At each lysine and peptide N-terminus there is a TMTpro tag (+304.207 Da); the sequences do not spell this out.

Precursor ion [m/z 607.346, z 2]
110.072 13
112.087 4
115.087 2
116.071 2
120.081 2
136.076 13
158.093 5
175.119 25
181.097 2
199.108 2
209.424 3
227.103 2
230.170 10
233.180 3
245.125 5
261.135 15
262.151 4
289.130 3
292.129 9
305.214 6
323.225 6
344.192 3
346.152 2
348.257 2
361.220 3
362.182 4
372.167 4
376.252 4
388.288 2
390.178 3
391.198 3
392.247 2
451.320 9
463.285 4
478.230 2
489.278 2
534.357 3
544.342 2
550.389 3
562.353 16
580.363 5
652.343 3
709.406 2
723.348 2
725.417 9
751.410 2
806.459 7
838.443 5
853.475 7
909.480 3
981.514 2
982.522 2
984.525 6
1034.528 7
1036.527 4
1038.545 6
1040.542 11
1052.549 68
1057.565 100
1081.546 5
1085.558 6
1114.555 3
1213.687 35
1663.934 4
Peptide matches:
* ASVYQVSR: 65%
* ASYVQVSR: 10%
Peak assignments, assuming the first:
175.119: y1
262.151: y2
361.220: y3
489.278: y4
652.343: y5
751.410: y6
838.443: y7
376.252: b1
463.285: b2
562.353: b3
725.417: b4
853.475: b5
158.093: y1-NH3
245.125: y2-NH3
344.192: y3-NH3
544.342: b3-H2O
348.257: a1
534.357: a3
1213.687: p
391.198: internal VYQ
478.230: internal SVYQ
112.087: immonium R-NH3
136.076: immonium Y
305.214: cleaved tag

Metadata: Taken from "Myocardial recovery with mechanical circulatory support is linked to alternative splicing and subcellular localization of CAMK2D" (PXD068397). Material from Homo sapiens was analysed. The enzyme used for digestion was trypsin. The instrument used was Q Exactive HF-X. Charge deconvolution was applied to those fragments whose charge was readable.